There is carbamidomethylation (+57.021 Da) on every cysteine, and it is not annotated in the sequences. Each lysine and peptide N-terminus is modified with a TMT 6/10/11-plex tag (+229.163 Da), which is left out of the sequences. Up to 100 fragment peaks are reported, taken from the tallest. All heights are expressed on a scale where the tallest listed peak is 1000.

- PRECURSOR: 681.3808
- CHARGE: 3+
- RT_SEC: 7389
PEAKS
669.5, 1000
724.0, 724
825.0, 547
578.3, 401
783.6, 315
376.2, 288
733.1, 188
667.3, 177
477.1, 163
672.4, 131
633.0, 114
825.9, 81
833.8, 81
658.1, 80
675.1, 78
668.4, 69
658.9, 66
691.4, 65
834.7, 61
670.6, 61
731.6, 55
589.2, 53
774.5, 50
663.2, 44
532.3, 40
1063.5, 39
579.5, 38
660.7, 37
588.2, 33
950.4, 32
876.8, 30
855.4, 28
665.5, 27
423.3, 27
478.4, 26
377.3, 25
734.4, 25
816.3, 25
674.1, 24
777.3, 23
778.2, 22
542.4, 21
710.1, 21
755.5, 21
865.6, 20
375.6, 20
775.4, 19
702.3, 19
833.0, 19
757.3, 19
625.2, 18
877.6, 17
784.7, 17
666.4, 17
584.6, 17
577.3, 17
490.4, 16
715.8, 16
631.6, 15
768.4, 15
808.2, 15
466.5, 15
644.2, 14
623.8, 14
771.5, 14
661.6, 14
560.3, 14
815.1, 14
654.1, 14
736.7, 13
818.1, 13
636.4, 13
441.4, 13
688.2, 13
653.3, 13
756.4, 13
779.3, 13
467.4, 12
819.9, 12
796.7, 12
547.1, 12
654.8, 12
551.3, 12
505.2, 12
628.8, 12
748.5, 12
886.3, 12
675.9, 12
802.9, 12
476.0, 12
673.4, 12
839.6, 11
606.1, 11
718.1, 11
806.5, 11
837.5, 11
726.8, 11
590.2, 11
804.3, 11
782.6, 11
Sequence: EMM[Oxidation]LSIINSSITTK [low]; else EM[Oxidation]MLSIINSSITTK [very low]
The fragments leave the site open.
Protein's organism: Mus musculus
Peaks accounted for, assuming the first:
376.2 → y1
377.3 → y1 isotope
477.1 → y2
532.3 → b7 2+
578.3 → y3
579.5 → y3 isotope
633.0 → b9 2+
667.3 → b10-H2O 2+
691.4 → y4
724.0 → b11-H2O 2+
733.1 → b11 2+
783.6 → b12 2+
825.0 → b13-H2O 2+
865.6 → y6
950.4 → b6
1063.5 → b7

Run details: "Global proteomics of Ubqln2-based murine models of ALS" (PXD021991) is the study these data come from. Species listed for the study: Homo sapiens and Mus musculus. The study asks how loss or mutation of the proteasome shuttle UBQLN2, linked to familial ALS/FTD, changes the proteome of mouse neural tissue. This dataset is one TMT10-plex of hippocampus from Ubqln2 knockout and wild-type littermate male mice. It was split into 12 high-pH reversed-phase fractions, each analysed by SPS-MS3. Urea lysis, reduction/alkylation, methanol-chloroform precipitation, LysC/trypsin digestion, TMT10-plex labelling, basic-pH reversed-phase fractionation (12 fractions), nanoLC C18 with SPS-MS3 on an Orbitrap Fusion. Conditions of this sample: material: hippocampus; tmt channels: Ubqln2 knockout and wild type littermates mixed; method: TMT10-plex SPS-MS3, Orbitrap Fusion; fraction: 2. Digestion of the proteins employed trypsin. These are CID spectra. Fragment tolerance: 0.5 m/z.